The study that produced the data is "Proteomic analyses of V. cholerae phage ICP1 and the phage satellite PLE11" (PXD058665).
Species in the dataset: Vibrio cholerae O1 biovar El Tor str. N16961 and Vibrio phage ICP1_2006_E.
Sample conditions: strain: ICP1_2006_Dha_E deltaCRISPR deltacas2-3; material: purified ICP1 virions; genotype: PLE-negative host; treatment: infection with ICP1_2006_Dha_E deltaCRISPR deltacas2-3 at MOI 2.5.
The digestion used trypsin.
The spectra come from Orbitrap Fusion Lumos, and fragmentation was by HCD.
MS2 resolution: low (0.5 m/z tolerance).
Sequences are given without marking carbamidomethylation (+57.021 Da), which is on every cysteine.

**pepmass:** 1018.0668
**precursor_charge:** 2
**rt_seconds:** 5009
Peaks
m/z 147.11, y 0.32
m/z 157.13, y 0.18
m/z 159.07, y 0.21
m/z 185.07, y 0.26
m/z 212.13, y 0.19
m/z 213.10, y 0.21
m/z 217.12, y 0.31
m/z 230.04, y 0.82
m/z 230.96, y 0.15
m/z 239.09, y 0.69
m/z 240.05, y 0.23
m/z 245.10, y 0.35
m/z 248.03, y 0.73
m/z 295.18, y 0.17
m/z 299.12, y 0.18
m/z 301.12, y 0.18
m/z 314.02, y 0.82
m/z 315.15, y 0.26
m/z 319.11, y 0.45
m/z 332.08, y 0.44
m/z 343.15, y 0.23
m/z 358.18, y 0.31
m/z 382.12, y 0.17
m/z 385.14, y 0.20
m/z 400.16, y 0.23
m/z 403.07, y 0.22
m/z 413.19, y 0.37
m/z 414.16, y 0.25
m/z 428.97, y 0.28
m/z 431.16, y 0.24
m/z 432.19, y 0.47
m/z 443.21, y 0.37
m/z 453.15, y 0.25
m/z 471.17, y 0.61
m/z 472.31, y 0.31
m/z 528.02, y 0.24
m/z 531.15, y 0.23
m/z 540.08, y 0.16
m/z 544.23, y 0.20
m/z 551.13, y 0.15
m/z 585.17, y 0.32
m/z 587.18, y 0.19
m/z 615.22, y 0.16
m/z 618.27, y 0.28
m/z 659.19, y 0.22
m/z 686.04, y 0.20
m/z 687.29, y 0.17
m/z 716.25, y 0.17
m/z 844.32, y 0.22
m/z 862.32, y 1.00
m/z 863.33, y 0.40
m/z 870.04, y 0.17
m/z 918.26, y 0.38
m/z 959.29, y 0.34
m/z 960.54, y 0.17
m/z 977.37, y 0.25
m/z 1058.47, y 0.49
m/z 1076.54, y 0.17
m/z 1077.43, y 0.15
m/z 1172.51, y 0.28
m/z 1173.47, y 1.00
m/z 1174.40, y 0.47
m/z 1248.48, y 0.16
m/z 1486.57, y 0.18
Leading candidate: KTGAINTTTAVN[Deamidated]PFSVLATK - very likely
Mods: deamidation on N12 | Formula: C90H151N23O30 | Calculated mass: 2034.0997 Da | Bonds covered: 14 of 19 | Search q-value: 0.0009 | Protein match: Putative major head protein (ORF122, F1D1E5) | Position in protein: 168-187 | Measured neutral mass: 2034.119 Da | Residues the ladder does not order: K1-T2, G3-A4, T9-A10, P13-F14
Peak annotations: {"y1": 147.11, "b2-H2O": 212.13, "b2-NH3": 213.10, "b2": 230.04, "y2": 248.03, "y3-H2O": 301.12, "y3": 319.11, "b4": 358.18, "y4": 432.19, "a5": 443.21, "b5-H2O": 453.15, "b5": 471.17, "y5": 531.15, "b6": 585.17, "b12^2": 587.18, "y6": 618.27, "y8-H2O": 844.32, "y8": 862.32, "y8 iso1": 863.33, "b10": 959.29, "y9": 977.37, "b11": 1058.47, "y10": 1076.54, "b12": 1173.47, "b12 iso1": 1174.40, "y12": 1248.48, "b15-H2O": 1486.57}